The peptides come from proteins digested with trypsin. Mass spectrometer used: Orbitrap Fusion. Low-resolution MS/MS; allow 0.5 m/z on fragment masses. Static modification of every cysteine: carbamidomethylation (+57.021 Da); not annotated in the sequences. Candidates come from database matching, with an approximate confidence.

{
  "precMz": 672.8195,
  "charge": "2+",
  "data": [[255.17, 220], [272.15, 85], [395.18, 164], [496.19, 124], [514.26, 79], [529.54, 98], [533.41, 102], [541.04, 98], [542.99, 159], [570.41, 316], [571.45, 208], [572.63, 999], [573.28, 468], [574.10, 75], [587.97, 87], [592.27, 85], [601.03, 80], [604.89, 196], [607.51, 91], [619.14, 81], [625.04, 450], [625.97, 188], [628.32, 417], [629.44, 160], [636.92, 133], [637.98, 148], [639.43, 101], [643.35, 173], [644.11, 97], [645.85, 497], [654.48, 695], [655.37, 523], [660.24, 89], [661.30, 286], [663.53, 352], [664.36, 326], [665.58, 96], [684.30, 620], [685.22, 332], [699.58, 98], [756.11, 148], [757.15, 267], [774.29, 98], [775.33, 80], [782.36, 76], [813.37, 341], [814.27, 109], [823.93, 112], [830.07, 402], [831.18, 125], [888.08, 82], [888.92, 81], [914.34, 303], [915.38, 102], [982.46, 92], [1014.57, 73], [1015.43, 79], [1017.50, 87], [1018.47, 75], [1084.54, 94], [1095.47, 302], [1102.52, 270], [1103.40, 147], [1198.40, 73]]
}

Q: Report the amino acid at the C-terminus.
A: K (lysine).

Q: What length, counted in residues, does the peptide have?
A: It contains 11 residues.

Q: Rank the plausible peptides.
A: EISTTEPNYYK, 0.99

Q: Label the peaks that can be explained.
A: 514.26 is b5-H2O, 643.35 is b6-H2O, 661.30 is b6, 663.53 is precursor-H2O 2+, 684.30 is y5, 685.22 is y5 13C, 813.37 is y6, 814.27 is y6 13C, 914.34 is y7, 915.38 is y7 13C, 1015.43 is y8, 1017.50 is b9-H2O, 1084.54 is y9-H2O, 1102.52 is y9, 1103.40 is y9 13C, 1198.40 is b10

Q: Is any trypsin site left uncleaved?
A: No missed sites.

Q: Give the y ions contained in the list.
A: y5, y6, y7, y8 and y9.

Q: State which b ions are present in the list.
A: b6 and b10.